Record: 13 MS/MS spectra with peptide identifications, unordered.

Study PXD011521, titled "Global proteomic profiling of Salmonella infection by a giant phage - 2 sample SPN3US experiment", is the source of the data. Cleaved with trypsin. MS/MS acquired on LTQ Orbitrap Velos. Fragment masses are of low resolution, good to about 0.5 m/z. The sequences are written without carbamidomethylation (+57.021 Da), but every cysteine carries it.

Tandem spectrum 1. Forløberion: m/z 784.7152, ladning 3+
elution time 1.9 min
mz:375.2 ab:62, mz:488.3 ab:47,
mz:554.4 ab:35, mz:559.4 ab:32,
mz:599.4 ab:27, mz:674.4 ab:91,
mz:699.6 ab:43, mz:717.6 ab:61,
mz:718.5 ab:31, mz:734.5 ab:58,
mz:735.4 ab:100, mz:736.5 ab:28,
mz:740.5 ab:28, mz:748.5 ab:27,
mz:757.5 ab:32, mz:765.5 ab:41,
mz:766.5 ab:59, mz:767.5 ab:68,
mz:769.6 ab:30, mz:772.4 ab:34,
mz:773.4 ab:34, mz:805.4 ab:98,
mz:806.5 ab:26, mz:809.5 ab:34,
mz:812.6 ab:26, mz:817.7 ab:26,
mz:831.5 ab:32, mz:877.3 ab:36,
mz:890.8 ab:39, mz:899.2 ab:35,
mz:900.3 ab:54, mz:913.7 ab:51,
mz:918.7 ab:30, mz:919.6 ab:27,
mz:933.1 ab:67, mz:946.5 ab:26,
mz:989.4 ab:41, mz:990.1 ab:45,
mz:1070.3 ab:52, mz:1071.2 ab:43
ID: EIEAEYPISITGMLMDAIEAR
Chance of being right: 0.90
Competing matches: -
Residues whose order the peaks leave open: E1-Y6, P7-L14, E19-R21
Peak assignments:
- y3, 375.2
- y4, 488.3
- y5, 559.4
- y6, 674.4
- y7, 805.4
- y15++, 809.5
- b6, 735.4
- b17++, 933.1
- b18++, 989.4
- y17-H2O++, 946.5
- b14-H2O++, 765.5
- b6 13C, 736.5
- y7 13C, 806.5

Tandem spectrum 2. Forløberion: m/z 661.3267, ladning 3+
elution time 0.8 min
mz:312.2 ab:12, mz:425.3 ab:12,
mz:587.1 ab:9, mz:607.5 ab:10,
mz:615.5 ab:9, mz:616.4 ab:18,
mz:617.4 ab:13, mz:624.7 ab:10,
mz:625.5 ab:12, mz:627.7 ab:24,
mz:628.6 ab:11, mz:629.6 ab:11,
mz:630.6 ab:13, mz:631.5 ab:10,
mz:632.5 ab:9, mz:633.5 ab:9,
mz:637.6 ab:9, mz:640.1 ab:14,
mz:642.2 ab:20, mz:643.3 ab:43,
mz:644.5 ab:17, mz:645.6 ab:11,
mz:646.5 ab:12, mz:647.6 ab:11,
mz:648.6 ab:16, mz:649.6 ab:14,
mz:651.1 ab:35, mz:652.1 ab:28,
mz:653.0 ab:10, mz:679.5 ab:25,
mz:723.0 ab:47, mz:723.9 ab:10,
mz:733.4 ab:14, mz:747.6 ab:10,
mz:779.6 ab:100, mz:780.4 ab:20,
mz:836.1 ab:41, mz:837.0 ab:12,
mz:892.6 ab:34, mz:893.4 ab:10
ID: TPLIISGPAEDSSEM(+15.99)YKK
Chance of being right: 0.90
Competing matches: -
Residues whose order the peaks leave open: T1-P2, P8-K18
Peak assignments:
- y11++, 651.1
- y12++, 679.5
- y13++, 723.0
- y15++, 836.1
- y16++, 892.6
- b3, 312.2
- b4, 425.3
- b6, 625.5
- b6-H2O, 607.5
- b8 or y14++, 779.6

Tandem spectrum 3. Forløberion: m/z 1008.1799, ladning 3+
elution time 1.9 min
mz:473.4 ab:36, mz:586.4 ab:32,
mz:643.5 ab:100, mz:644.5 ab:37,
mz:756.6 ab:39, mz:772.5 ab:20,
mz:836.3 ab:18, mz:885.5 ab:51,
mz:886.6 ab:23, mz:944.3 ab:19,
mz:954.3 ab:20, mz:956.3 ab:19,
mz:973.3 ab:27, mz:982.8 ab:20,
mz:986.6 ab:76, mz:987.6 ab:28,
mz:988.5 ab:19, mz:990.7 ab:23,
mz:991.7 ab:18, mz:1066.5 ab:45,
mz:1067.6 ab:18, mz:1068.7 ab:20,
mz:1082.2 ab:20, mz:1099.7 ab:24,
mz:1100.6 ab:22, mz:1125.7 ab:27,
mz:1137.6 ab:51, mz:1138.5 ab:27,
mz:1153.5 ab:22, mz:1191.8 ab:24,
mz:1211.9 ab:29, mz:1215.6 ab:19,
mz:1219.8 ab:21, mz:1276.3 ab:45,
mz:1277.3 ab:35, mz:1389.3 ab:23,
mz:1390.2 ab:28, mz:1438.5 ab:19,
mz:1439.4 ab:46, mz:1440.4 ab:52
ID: TTAAACLM(+15.99)TEAPSFANQAALTELGIQVVK
Chance of being right: 0.90
Competing matches: -
Residues whose order the peaks leave open: T1-M8, T9-E10, P12-A19, Q26-V27, V28-K29
Peak assignments:
- y4, 473.4
- y5, 586.4
- y6, 643.5
- y7, 756.6
- y8, 885.5
- y9, 986.6
- y10, 1099.7
- b8, 836.3
- b10, 1066.5
- b11, 1137.6
- b27++, 1389.3
- y23-NH3++ or y23-H2O++, 1215.6
- y6 13C, 644.5
- y8 13C, 886.6
- y9 13C, 987.6
- b10 13C, 1067.6
- b11 13C, 1138.5

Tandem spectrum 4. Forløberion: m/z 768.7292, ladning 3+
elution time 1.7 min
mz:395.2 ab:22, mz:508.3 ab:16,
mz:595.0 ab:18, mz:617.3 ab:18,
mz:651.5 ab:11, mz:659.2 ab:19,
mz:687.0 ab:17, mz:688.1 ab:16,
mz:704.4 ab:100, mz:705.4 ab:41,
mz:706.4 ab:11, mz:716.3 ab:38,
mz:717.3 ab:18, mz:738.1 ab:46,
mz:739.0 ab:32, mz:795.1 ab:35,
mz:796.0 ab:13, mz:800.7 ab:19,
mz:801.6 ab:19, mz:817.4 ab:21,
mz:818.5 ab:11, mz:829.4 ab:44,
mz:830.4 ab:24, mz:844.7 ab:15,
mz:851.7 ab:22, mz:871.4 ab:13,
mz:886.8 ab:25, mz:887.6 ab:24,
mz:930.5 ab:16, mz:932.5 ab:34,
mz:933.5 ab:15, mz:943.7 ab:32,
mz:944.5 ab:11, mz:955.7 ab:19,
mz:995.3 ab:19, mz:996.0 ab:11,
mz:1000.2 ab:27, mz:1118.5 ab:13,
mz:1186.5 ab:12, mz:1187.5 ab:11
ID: WEPGFVITGQAWDLPVLGYR
Chance of being right: 0.99
Competing matches: -
Residues whose order the peaks leave open: W1-E2, P3-F5, Q10-A11, P15-V16, G18-R20
Peak assignments:
- y3, 395.2
- y4, 508.3
- y6, 704.4
- y7, 817.4
- y8, 932.5
- y9, 1118.5
- y11++, 659.2
- y13++, 738.1
- y14++, 795.1
- y15++, 844.7
- y18++, 995.3
- b5, 617.3
- b6, 716.3
- b7, 829.4
- b8, 930.5
- b11, 1186.5
- b12++, 687.0
- b17++, 955.7
- y6 13C, 705.4
- b6 13C, 717.3
- y7 13C, 818.5
- b7 13C, 830.4
- y8 13C, 933.5
- b11 13C, 1187.5

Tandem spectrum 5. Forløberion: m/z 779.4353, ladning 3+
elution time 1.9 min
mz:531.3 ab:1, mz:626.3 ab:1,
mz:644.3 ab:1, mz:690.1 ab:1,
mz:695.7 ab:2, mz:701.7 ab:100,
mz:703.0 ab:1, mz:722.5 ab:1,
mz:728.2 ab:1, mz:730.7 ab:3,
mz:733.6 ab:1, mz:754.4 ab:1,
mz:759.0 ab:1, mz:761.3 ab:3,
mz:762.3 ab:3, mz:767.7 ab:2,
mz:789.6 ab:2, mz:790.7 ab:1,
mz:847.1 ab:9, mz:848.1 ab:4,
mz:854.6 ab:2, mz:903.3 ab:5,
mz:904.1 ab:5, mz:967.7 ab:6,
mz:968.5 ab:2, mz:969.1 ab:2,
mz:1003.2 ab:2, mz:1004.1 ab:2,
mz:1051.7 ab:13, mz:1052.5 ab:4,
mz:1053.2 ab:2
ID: FSPAQLDAEALIDLLRPLTPR
Chance of being right: 0.90
Competing matches: -
Residues whose order the peaks leave open: P3-A4, Q5-L6, A8-R21
Peak assignments:
- y14++, 789.6
- y15++, 847.1
- y17++, 967.7
- y19++, 1051.7
- y19+++, 701.7
- y20+++, 730.7

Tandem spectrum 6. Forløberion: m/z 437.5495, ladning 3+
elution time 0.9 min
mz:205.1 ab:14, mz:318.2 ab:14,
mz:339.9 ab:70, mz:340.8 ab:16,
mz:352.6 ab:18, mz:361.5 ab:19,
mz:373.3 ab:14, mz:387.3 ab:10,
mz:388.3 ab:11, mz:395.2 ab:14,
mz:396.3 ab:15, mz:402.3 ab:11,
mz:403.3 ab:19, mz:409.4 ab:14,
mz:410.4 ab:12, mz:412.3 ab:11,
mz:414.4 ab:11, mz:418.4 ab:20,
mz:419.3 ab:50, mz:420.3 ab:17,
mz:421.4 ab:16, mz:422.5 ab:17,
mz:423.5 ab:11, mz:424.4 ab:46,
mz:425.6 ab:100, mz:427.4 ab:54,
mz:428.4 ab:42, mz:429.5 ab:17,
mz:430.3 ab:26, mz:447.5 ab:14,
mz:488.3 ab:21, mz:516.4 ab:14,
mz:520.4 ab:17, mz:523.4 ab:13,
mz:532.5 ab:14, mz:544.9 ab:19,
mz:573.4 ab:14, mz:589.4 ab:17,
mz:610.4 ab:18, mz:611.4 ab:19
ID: FGLLSASDM(+15.99)TPR
Chance of being right: 0.90
Competing matches: -
Residues whose order the peaks leave open: F1-G2, L4-A6, S7-D8, T10-R12
Peak assignments:
- y3, 373.3
- b2, 205.1
- b3, 318.2
- b6, 589.4
- b8++, 396.3
- y4 or b10++, 520.4

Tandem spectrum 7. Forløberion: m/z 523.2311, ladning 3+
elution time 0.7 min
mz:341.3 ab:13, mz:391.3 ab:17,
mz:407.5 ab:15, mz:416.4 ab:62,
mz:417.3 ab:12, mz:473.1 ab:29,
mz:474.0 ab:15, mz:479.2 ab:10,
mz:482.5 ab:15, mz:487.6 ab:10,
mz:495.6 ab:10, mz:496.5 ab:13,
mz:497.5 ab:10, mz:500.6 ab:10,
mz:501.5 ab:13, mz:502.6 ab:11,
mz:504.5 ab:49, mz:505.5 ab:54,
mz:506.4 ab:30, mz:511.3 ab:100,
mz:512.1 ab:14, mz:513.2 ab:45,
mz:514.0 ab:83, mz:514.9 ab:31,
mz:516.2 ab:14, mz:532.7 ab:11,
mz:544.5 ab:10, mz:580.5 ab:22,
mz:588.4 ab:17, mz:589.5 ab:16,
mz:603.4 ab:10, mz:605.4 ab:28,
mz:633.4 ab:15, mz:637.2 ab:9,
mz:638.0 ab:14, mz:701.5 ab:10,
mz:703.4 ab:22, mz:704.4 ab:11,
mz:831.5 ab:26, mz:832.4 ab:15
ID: EM(+15.99)DANEGSLTLDTR
Chance of being right: 0.90
Competing matches: -
Residues whose order the peaks leave open: E1-N5, E6-L9, D12-R14
Peak assignments:
- y3, 391.3
- y4, 504.5
- y5, 605.4
- y9++, 496.5
- b9++, 482.5
- y6-NH3, 701.5

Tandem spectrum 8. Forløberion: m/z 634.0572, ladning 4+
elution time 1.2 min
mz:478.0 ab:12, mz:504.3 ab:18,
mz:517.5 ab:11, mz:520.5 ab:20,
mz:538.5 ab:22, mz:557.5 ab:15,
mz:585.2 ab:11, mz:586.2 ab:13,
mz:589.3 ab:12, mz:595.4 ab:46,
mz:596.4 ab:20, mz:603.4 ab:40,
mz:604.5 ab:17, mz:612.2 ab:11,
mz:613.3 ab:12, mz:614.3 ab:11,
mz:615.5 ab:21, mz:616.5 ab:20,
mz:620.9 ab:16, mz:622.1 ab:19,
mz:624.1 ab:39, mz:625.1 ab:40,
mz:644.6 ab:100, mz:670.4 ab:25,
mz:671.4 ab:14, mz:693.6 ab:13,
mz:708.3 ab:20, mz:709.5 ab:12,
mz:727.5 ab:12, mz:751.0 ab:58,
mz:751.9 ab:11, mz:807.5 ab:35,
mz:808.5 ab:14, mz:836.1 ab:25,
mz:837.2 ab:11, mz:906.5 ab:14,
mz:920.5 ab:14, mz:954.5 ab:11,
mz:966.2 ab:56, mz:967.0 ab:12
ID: LYNIVPYGIDESGKIDYDEMAK
Chance of being right: 0.90
Competing matches: -
Residues whose order the peaks leave open: L1-I4, P6-Y7, E11-K22
Peak assignments:
- y12++, 693.6
- y13++, 751.0
- y14++, 807.5
- y15++, 836.1
- y17++, 966.2
- y17+++, 644.6
- b4, 504.3
- b5, 603.4
- b8, 920.5
- b5 13C, 604.5

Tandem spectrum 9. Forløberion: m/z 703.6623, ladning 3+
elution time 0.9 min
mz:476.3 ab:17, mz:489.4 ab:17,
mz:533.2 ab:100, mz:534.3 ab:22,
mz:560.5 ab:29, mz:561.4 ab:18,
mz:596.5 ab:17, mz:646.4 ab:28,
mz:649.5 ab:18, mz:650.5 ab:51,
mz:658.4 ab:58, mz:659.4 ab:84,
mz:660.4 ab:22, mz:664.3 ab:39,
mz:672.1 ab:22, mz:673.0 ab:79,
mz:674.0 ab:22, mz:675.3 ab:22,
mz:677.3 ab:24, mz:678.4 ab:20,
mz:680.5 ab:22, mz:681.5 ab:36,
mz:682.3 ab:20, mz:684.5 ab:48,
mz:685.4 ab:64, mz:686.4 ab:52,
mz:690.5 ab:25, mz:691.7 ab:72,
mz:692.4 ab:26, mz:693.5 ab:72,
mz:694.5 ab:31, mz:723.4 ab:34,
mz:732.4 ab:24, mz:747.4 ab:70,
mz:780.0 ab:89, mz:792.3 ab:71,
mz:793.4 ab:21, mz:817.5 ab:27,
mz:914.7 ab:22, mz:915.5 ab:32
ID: MMSGQEQPDSGTITLGETVK
Chance of being right: 0.90
Competing matches: -
Residues whose order the peaks leave open: M1-E6, P8-I13, E17-K20
Peak assignments:
- y4, 476.3
- y5, 533.2
- y6, 646.4
- y7, 747.4
- y13++, 659.4
- y14++, 723.4
- b6, 664.3
- b7, 792.3
- b14++, 732.4
- b16++, 817.5
- b15-H2O++, 780.0
- y5 13C, 534.3
- b7 13C, 793.4

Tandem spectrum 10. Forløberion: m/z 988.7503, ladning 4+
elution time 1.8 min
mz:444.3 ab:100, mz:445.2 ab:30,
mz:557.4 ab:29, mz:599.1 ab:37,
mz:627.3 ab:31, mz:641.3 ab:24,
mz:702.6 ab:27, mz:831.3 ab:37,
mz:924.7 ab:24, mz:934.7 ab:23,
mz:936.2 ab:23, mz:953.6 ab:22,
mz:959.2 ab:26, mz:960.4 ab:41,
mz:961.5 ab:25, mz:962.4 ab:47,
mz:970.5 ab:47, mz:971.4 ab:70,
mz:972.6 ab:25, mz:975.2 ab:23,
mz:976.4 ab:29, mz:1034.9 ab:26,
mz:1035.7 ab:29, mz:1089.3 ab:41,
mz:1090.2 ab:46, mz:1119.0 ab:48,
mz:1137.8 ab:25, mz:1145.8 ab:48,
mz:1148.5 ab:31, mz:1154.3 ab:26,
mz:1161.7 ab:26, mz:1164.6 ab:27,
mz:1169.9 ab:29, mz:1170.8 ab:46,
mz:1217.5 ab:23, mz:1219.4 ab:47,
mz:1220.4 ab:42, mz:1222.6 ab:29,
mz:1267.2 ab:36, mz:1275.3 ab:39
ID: (-17.03)-QVSGDESYLDAAPLAELHAPAGM(+15.99)ILPITTGDYVIPVTK
Chance of being right: 0.90
Competing matches: -
Residues whose order the peaks leave open: Q1-E6, S7-Y8, A12-A19, P20-L25, P26-G30, D31-V33, P35-K38
Peak assignments:
- y4, 444.3
- y5, 557.4
- y8, 934.7
- y13++, 702.6
- y28+++, 959.2
- y30+++, 1035.7
- y32+++, 1119.0
- b6, 599.1
- b9, 962.4
- b11, 1148.5
- b19++, 976.4
- b25++, 1275.3
- b8-H2O, 831.3
- b12 or y35+++, 1219.4
- y4 13C, 445.2

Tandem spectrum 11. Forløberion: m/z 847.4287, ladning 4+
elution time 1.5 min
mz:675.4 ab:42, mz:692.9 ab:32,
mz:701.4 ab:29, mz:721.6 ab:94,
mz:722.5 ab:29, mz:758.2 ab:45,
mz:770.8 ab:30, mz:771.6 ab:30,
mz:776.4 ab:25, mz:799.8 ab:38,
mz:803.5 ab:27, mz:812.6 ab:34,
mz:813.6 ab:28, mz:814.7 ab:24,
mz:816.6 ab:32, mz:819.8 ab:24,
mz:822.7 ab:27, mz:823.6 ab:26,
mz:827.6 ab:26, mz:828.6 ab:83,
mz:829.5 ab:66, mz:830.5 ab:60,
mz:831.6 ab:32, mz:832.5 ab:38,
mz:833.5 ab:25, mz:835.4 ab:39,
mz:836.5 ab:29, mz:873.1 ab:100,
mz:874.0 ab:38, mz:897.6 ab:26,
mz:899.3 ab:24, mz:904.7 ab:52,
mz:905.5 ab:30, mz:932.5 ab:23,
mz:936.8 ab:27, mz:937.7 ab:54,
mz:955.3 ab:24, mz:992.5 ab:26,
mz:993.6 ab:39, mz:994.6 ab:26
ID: FSLVEVTQSPSLLLQGM(+15.99)VGSQM(+15.99)PIAVSHGEGR
Chance of being right: 0.90
Competing matches: -
Residues whose order the peaks leave open: F1-V6, T7-Q8, P10-L13, L14-Q15, G16-I24, A25-R32
Peak assignments:
- y8, 812.6
- y17++, 873.1
- y19++, 993.6
- y23+++, 799.8
- b6, 675.4
- b8, 904.7
- b8 13C, 905.5

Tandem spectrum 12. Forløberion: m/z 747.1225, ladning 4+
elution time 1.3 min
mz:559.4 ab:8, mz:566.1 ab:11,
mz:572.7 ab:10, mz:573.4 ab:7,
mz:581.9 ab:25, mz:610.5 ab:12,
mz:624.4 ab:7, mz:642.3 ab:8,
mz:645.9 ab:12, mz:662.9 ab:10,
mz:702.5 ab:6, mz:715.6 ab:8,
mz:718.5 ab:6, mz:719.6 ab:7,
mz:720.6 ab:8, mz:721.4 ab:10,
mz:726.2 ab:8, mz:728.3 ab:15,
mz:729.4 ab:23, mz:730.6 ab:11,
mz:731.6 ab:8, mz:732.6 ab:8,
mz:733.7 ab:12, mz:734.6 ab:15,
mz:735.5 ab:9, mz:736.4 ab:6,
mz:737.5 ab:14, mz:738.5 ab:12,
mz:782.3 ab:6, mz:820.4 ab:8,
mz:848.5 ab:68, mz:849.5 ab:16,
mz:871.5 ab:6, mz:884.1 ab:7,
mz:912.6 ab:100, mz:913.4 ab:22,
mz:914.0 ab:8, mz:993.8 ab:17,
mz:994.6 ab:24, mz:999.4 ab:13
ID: QTLSVINDQYGAPTGAELLADCTAHAIR
Chance of being right: 0.90
Competing matches: -
Residues whose order the peaks leave open: Q1-I6, N7-D8, P13-R28
Peak assignments:
- y16++, 848.5
- y16+++, 566.1
- y17++, 884.1
- y18++, 912.6
- y19++, 993.8
- b6, 642.3
- b8, 871.5
- b9, 999.4
- b6-H2O, 624.4

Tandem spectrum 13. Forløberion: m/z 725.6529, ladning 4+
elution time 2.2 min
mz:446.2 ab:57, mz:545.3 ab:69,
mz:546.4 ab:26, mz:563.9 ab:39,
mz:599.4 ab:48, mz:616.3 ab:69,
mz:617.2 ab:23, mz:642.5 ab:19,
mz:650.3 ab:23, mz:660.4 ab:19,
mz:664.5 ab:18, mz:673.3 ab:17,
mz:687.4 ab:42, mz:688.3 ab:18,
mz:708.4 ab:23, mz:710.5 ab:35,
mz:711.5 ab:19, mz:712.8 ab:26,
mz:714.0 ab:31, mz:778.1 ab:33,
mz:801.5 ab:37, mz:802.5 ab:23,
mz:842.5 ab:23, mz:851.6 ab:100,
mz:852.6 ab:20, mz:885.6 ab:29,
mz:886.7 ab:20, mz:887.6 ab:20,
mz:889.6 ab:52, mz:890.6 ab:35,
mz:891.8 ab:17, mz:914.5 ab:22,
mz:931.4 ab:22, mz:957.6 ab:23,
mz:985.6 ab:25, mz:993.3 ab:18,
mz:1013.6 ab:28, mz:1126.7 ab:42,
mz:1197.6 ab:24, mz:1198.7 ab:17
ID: IVDITSVIDGIAFQTNILALNAAVEAAR as its M+1 isotope
Chance of being right: 0.90
Competing matches: -
Residues whose order the peaks leave open: I1-G10, T15-L18, E25-R28
Peak assignments:
- y4, 446.2
- y5, 545.3
- y6, 616.3
- y7, 687.4
- y8, 801.5
- y9, 914.5
- y10, 985.6
- y14++, 714.0
- y15++, 778.1
- y16++, 851.6
- b10, 1013.6
- b11, 1126.7
- b12, 1197.6
- b18++, 957.6
- b19++, 993.3
- y16-H2O++, 842.5
- y5 13C, 546.4
- y6 13C, 617.2
- y7 13C, 688.3
- y8 13C, 802.5
- b12 13C, 1198.7